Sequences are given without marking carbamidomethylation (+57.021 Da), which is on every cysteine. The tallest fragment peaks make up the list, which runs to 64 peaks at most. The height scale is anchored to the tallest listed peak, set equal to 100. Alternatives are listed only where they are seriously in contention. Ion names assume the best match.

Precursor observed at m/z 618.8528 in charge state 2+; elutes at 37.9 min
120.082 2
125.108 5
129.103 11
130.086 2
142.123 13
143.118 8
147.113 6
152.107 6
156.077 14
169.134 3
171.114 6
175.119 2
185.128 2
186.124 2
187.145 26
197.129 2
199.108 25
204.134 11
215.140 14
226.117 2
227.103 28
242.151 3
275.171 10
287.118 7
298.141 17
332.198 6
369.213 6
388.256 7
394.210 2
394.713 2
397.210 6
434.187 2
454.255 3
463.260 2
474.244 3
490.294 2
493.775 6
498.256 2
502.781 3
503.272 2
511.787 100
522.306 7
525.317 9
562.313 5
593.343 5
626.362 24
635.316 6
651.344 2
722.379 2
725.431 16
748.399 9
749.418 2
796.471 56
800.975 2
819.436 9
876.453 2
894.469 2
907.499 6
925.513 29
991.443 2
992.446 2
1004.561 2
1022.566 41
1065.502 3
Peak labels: y1 +K at 147.11, y2 +G at 204.13, y3 +A at 275.17, y4 +L at 388.26, y5 +H at 525.32, y6 +T at 626.36, y7 +V at 725.43, y8 +A at 796.47, y9 +E at 925.51, y9++ at 463.26, y10 +P at 1022.57, y10++ at 511.79, y11++ +T at 562.31, b2 +LT at 215.14, y1-H2O at 129.10, y1-NH3 at 130.09, y2-H2O at 186.12, y9-H2O at 907.50, y9-H2O++ at 454.26, y10-H2O at 1004.56, y10-H2O++ at 502.78, y10-NH3++ at 503.27, b2-H2O at 197.13, a2 at 187.15, int. AV-CO at 143.12, int. AV at 171.11, int. LA at 185.13, int. TP at 199.11, int. PE at 227.10, int. LAG at 242.15, int. PEA at 298.14, int. PEAV at 397.21, int. PEAVT at 498.26, int. PEAVTH at 635.32
Call: LTPEAVTHLAGK
Confidence: secure
Modifications: none | Theoretical neutral mass: 1235.6874 Da | Bonds covered: 11 of 11 | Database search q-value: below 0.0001 | Protein match: Cyclic beta 1-2 glucan synthetase (BruAb1_0108, Q57FR0) | Position in protein: 640-651 | Neutral mass: 1235.691 Da | Order taken from the database: none

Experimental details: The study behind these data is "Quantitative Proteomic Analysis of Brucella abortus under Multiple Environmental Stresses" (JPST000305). The sample under study is from Brucella abortus. Peptides were produced with trypsin as the protease. The spectra were recorded on Q Exactive.